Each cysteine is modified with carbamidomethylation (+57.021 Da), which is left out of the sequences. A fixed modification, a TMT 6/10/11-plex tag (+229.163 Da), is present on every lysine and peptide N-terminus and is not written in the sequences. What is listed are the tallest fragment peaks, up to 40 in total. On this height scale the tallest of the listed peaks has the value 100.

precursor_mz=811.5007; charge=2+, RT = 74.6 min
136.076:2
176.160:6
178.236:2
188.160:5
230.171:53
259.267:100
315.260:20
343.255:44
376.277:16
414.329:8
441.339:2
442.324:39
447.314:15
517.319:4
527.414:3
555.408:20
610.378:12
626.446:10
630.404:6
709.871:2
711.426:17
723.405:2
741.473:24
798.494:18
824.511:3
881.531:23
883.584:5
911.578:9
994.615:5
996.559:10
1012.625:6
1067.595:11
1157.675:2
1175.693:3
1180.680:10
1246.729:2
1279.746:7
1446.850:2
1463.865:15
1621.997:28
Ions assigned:
mz,ion
136.076,immonium Y
230.171,intact tag
315.260,a1
343.255,b1
376.277,y1
414.329,a2
442.324,b2
447.314,y2
527.414,a3
555.408,b3
610.378,y3
626.446,b4
711.426,y4
741.473,b5
798.494,b6
824.511,y5
881.531,y6
883.584,a7
911.578,b7
994.615,b8-H2O
996.559,y7
1012.625,b8
1067.595,y8
1157.675,b9-H2O
1175.693,b9
1180.680,y9
1246.729,b10
1279.746,y10
1621.997,prec
Best hit: LVLADGITYAK (almost certain)
Modified residues: only the fixed ones | Calculated monoisotopic mass: 1620.9856 Da | Mass error: +0.7 ppm | Cleavages seen: 10 of 10 | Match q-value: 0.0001 | Species: Bacillus subtilis | Neutral mass: 1620.987 Da | Residues whose order the peaks leave open: none

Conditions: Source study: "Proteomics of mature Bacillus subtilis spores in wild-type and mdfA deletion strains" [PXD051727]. This one is from Bacillus subtilis PY79. Experimental condition: strain: PY79; material: mature spores; extract: high pH reversed-phase peptide fraction; fraction: 6. The peptides come from proteins digested with trypsin. The peptides were measured on Orbitrap Fusion.